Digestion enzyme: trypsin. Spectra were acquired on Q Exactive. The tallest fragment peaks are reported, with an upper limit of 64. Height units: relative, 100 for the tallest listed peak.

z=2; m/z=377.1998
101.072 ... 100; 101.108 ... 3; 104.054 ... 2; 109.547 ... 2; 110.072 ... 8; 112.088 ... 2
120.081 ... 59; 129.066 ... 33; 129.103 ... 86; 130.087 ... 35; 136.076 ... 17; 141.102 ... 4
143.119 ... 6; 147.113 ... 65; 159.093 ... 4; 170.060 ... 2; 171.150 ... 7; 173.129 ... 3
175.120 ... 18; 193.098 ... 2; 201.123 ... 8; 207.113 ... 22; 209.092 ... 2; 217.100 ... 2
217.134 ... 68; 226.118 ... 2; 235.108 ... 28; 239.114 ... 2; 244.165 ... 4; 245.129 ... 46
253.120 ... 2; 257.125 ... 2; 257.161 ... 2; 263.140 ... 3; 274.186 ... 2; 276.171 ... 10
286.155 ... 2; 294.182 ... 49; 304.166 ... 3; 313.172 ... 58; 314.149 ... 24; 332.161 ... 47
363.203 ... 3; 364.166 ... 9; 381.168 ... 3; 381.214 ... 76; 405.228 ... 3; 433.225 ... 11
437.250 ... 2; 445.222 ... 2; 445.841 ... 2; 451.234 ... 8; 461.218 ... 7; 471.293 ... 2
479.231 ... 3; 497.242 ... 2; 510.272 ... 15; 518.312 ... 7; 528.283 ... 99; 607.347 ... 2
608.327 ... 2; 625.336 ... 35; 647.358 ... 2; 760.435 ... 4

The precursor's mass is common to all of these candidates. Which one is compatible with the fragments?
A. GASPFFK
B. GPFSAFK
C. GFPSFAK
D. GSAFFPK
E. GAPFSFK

E
Ion matches (b and y): 5 for A, 2 for B, 1 for C, 2 for D and 8 for E.

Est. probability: 99%
Marked peaks: 101.072 = a2; 101.108 = K immonium; 120.081 = F immonium; 129.066 = b2; 129.103 = y1-H2O; 130.087 = y1-NH3; 147.113 = y1; 207.113 = internal FS-CO; 217.134 = internal PF-CO; 226.118 = b3; 235.108 = internal FS; 245.129 = internal PF; 276.171 = y2-H2O; 294.182 = y2; 304.166 = y5-H2O²⁺; 313.172 = y5²⁺; 314.149 = internal PFS-H2O; 332.161 = internal PFS; 363.203 = y3-H2O; 381.214 = y3; 479.231 = internal PFSF; 510.272 = y4-H2O; 528.283 = y4; 625.336 = y5